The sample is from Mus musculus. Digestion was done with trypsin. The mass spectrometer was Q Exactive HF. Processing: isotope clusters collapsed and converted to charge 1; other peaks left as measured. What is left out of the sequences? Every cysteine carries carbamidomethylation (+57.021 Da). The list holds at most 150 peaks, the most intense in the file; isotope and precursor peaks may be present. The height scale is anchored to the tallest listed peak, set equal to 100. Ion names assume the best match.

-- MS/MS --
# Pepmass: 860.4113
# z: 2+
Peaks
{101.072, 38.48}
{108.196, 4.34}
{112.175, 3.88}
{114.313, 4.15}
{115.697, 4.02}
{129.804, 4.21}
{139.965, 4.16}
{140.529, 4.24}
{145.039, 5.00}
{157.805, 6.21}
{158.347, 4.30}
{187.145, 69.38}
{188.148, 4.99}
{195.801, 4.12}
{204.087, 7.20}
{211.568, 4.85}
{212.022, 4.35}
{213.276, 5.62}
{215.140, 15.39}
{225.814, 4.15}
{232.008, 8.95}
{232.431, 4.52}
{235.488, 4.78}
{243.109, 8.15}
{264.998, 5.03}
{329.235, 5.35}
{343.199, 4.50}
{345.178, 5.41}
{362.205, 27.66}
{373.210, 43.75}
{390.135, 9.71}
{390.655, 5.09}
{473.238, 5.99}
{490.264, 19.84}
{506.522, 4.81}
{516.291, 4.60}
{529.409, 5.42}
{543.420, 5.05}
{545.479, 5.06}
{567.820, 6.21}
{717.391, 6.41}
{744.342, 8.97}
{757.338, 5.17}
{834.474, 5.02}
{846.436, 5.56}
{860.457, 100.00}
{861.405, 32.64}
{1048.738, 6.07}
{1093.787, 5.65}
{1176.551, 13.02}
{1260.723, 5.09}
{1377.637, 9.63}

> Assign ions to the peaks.
imm. Q at 101.072, a2 at 187.145, a2 M+1 at 188.148, b2 at 215.140, internal QN at 243.109, b3 at 343.199, y3-NH3 at 345.178, y3 at 362.205, y4-NH3 at 473.238, y4 at 490.264, y6 at 717.391, y13-H2O++ at 744.342, y7 at 846.436, y10 at 1176.551, y12 at 1377.637

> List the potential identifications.
  TLQNSSDQENIQNTK 99%

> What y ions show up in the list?
y3, y4, y6, y7, y10 and y12.

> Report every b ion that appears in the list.
b2 and b3.